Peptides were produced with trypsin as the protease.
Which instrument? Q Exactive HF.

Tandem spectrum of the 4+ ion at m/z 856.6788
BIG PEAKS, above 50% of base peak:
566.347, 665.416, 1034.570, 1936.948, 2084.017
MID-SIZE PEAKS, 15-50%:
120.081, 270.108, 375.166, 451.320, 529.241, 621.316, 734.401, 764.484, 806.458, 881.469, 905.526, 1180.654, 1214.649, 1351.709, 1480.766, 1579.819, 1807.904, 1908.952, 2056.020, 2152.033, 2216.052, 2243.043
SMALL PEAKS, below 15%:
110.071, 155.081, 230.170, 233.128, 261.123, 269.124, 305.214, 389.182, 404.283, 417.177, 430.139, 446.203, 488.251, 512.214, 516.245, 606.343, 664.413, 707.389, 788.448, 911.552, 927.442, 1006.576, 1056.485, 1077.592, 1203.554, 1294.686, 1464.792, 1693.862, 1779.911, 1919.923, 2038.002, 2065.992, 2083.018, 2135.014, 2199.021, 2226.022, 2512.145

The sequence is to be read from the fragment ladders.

The precursor is at m/z 856.6788, its charge is 4+, and its neutral mass is 3422.686 Da.

Reading from the C-terminal end, the y series starts at water plus a proton (19.018):
y1 451.320: +432.302 = K(+304.21)
y2 566.347: +115.027 = D
y3 665.416: +99.069 = V
y4 764.484: +99.068 = V
y5 911.552: +147.068 = F
y? 1180.654: +269.102 = a gap (residues unknown)
Last y ion to whole peptide (MH+): 2243.04 = a gap (residues unknown)

The b-ion series, read from the N-terminus, with a start of 1.007 (one proton):
b? 621.316: +620.309 = a gap (residues unknown)
b? 734.401: +113.085 = L/I
b? 881.469: +147.068 = F
b? 1077.592: +196.123 = a gap that could be P + V
b? 1214.649: +137.057 = H
b? 1351.709: +137.060 = H
b? 1464.792: +113.083 = L/I
b? 1579.819: +115.027 = D
b? 1693.862: +114.043 = N
b? 1807.904: +114.042 = N
b? 1936.948: +129.044 = E
b? 2084.017: +147.069 = F

Between the cleavages of b 2084.017 and y 1180.654, by the precursor mass: 160.03 = C(+57.02)

That gives [620.309]LF[196.123]HHLDNNEFC[Carbamidomethyl][269.102]FVVDK[TMTpro]; these steps do not settle the rest. Leu and Ile weigh the same, so both are written L.

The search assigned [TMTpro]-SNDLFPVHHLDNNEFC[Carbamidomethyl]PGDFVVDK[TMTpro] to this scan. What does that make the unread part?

[TMTpro]-SND accounts for the 620.309 gap (calc. 620.309).
PV accounts for the 196.123 gap (calc. 196.121).
PGD accounts for the 269.102 gap (calc. 269.101).
Whole peptide: calculated 3422.685 Da, measured 3422.686.

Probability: 0.99
Annotated peaks: 110.07: imm. H, 120.08: imm. F, 155.08: PG internal, 270.11: PGD internal, 305.21: tag ion, 417.18: PGDF internal, 430.14: C[Carbamidomethyl]PGD internal, 451.32: y1, 516.25: PGDFV internal, 566.35: y2, 621.32: b3, 665.42: y3, 734.40: b4, 764.48: y4, 881.47: b5, 911.55: y5, 1077.59: b7, 1180.65: y8, 1214.65: b8, 1351.71: b9, 1464.79: b10, 1579.82: b11, 1693.86: b12, 1779.91: a13, 1807.90: b13, 1908.95: a14, 1919.92: b14-NH3, 1936.95: b14, 2056.02: a15, 2065.99: b15-H2O, 2084.02: b15, 2226.02: b16-H2O